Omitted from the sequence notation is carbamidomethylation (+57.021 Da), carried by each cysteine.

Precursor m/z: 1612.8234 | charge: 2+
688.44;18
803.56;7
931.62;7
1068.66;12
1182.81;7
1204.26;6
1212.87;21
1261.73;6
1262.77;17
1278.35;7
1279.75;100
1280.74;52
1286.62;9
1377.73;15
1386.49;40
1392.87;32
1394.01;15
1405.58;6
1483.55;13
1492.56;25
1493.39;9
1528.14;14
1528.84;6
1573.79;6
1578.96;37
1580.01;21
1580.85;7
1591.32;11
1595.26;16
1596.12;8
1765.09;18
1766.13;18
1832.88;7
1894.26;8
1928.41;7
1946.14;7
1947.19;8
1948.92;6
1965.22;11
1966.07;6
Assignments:
- y6, 688.44
- y7, 803.56
- y8, 931.62
- y9, 1068.66
- y10, 1182.81
- y11, 1279.75
- y12, 1392.87
- y13, 1578.96
- y15, 1765.09
- y16, 1894.26
- y17, 1965.22
- y21(2+), 1212.87
- y22(2+), 1286.62
- y24(2+), 1386.49
- y26(2+), 1492.56
- y27(2+), 1528.14
- b17, 1832.88
- b18, 1946.14
- y11-H2O, 1261.73
- y11-NH3, 1262.77
- y26-H2O(2+), 1483.55
- y11 iso1, 1280.74
- y12 iso1, 1394.01
- y13 iso1, 1580.01
- y15 iso1, 1766.13
- y17 iso1, 1966.07
Ranking:
* VAAPDTVFPFSQAESVWLPNHKDVLETAR, firm
Modifications: none
Calculated mass: 3223.6302 Da
Mass error: +0.6 ppm
Cleavages seen: 16 of 28
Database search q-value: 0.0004
Source protein: Pyruvate dehydrogenase E1 component subunit beta (pdhB, P21882)
Position in protein: 292-320

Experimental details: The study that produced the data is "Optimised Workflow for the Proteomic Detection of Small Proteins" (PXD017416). The sample comes from Bacillus subtilis subsp. subtilis str. 168. Sample details: strain: 168 trp+; material: cells (intracellular proteins); extract: Arg-C digest; method: LTQ Orbitrap Elite, CID. How were the ions fragmented? By CID. Fragment m/z values are accurate only to about 0.5.